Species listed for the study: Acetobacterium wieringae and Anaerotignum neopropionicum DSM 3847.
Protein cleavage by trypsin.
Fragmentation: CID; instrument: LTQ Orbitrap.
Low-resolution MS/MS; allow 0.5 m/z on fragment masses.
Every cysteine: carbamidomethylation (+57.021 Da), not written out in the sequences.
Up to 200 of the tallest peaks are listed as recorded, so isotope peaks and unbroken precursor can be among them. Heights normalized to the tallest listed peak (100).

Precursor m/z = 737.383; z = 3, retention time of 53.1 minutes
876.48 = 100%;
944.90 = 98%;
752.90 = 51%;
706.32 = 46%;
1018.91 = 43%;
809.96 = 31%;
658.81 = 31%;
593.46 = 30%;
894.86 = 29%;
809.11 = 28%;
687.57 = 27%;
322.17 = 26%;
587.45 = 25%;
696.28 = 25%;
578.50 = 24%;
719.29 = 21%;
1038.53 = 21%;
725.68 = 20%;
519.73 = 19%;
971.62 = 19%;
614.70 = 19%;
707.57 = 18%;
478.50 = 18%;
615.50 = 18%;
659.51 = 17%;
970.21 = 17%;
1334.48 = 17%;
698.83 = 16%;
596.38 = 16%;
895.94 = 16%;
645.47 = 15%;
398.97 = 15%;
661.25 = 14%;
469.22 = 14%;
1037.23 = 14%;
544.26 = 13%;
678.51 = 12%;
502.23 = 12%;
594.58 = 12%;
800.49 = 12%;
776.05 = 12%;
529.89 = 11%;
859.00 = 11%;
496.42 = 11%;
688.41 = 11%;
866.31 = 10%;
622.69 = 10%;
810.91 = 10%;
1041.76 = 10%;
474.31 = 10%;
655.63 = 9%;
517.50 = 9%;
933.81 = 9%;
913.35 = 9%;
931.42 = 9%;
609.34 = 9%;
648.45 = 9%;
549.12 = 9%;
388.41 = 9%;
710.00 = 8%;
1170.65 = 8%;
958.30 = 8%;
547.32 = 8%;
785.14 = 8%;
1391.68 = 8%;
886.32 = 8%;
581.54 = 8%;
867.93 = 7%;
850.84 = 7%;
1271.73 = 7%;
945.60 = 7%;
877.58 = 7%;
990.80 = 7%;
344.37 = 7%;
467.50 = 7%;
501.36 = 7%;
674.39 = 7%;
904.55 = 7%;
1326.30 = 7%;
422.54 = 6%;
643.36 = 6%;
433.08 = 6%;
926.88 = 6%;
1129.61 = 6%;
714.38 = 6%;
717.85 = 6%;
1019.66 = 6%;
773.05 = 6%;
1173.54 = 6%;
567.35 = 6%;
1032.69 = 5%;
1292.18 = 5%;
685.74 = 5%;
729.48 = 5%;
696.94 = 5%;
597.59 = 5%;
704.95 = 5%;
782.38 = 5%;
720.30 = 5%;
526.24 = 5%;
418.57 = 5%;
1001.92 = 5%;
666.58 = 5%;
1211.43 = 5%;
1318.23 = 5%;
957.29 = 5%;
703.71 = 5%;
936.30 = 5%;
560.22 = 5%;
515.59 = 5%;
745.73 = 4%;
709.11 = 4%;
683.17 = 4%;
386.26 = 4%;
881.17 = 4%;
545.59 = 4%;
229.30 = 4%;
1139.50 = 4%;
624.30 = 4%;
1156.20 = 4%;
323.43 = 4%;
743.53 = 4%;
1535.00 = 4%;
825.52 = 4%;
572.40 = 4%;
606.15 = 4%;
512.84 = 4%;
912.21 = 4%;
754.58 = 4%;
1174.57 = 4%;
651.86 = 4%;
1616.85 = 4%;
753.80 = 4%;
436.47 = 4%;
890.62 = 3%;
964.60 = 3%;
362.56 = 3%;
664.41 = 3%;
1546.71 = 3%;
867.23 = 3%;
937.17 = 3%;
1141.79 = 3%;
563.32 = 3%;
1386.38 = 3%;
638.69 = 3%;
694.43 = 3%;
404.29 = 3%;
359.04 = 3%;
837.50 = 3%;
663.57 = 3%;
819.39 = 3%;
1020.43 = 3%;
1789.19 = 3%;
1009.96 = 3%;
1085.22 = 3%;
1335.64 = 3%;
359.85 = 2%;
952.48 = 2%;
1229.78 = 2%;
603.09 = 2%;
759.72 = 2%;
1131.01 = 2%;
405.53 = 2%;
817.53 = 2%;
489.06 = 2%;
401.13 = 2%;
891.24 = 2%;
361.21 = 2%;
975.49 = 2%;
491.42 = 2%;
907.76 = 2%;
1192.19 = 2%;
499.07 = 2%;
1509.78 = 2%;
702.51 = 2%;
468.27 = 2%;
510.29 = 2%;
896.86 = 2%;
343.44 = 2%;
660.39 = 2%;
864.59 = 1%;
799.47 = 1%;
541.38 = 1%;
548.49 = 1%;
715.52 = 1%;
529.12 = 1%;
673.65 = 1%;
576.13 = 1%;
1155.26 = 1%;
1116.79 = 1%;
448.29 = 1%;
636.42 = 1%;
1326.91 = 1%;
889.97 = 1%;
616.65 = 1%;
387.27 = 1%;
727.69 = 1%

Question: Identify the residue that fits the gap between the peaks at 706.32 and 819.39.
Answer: The interval measures 113.07 and matches leucine or isoleucine (L/I), residue mass 113.08.

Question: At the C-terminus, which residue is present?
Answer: It is arginine (R).

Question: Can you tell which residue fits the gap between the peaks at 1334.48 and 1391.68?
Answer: The spacing of 57.20 matches glycine (G), whose residue mass is 57.02.

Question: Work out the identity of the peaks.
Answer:
y2	322.17
y4	478.50
y5	593.46
y6	706.32
y7	819.39
y8	876.48
y11	1173.54
y11^2	587.45
y12^2	661.25
y13^2	717.85
b6	549.12
b7	648.45
b10^2	519.73
b13	1334.48
b14	1391.68
b14^2	696.28
b15^2	752.90
b19^2	944.90
b20^2	1018.91
y10-H2O^2	529.89
b5-H2O	474.31
b12-H2O^2	609.34
b13-H2O^2	658.81
b14-H2O^2	687.57
b16-H2O^2	800.49
y5 isotope	594.58
y8 isotope	877.58
y11 isotope	1174.57
b13 isotope	1335.64

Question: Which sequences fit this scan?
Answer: EAGFSGVQNFPTVGLIDGVFR
Confidence: almost certain
Could also be: none

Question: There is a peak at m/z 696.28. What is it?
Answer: The signal at m/z 696.28 is annotated b14^2: the first 14 residues (EAGFSGVQNFPTVG), charge 2+.

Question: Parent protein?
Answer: Phosphoenolpyruvate hydrolase family protein (ACWI_08350, A0A1F2PK07, Acetobacterium wieringae), residues 111 to 131.